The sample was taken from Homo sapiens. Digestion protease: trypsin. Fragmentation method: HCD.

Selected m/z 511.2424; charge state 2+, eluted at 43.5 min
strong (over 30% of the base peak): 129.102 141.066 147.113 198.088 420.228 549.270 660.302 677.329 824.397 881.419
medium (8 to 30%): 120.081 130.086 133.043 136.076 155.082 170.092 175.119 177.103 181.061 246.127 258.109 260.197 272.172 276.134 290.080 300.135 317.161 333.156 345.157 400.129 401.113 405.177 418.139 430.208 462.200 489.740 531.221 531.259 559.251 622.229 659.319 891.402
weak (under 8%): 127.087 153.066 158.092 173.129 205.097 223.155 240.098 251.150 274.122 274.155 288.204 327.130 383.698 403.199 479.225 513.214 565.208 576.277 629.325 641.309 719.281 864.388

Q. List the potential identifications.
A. [Carbamyl]-PGFQEC[Carbamidomethyl]IK (confidence 0.99)

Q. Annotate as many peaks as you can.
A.
120.08 imm. F
129.10 y1-18
130.09 y1-17
133.04 imm. C(cam)
141.07 b1
147.11 y1
170.09 a2
177.10 int(GF-28)
198.09 b2
205.10 int(GF)
240.10 int(QE-18)
246.13 int(C[Carbamidomethyl]I-28)
258.11 int(QE)
260.20 y2
274.12 int(C[Carbamidomethyl]I)
276.13 int(FQ)
290.08 int(EC[Carbamidomethyl])
317.16 a3
333.16 int(GFQ)
345.16 b3
400.13 int(QEC[Carbamidomethyl]-18)
403.20 y3-17
405.18 int(FQE)
418.14 int(QEC[Carbamidomethyl])
420.23 y3
462.20 int(GFQE)
531.22 int(QEC[Carbamidomethyl]I)
531.26 y4-18
549.27 y4
565.21 int(FQEC[Carbamidomethyl])
659.32 y5-18
660.30 y5-17
677.33 y5
824.40 y6
864.39 y7-17
881.42 y7

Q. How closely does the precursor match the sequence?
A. theoretical_mz=511.2422; error=+0.4 ppm.

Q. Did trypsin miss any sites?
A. None were missed.

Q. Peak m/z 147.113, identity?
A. At m/z 147.113 the ion is y1, which denotes the last residue (K), charge 1+.

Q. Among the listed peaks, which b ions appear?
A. b1, b2 and b3.